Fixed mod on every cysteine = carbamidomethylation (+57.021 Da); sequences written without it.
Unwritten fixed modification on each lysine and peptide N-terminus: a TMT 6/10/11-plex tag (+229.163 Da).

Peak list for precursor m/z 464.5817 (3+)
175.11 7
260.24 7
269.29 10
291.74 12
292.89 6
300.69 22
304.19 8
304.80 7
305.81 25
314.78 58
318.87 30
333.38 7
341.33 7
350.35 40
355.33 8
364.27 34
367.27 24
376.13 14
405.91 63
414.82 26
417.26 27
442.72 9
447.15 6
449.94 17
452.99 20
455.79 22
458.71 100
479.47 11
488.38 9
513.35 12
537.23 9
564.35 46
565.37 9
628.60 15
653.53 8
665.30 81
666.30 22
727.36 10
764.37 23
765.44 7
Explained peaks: y1 = 175.11, y2 = 304.19, b3^2 = 314.78, y5^2 = 333.38, b4-H2O^2 = 355.33, b4^2 = 364.27, b1 = 367.27, b5-H2O^2 = 405.91, b5^2 = 414.82, y3 = 417.26, p-H2O^3 = 458.71, b6-H2O^2 = 479.47, b6^2 = 488.38, y8^2 = 513.35, y4 = 564.35, y4 isotope = 565.37, y5 = 665.30, y5 isotope = 666.30, b4 = 727.36, y6 = 764.37, y6 isotope = 765.44
Sequence: HTCVTFLER 60% or HTCVTFIER 40%
Mass alone cannot separate the I and L versions.
Measured neutral mass: 1390.723 Da

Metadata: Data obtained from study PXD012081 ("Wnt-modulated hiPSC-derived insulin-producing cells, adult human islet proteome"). Sample organism: Homo sapiens. Recorded for this sample: run type: fraction series; material: hiPSC-derived pancreatic endocrine cells and adult pancreatic islets (mixed in TMT pool); extract: basic pH reversed-phase peptide fraction. Proteins were cut into peptides with trypsin. Instrument = Orbitrap Fusion; fragmentation = CID. MS2 resolution: low (0.5 m/z tolerance).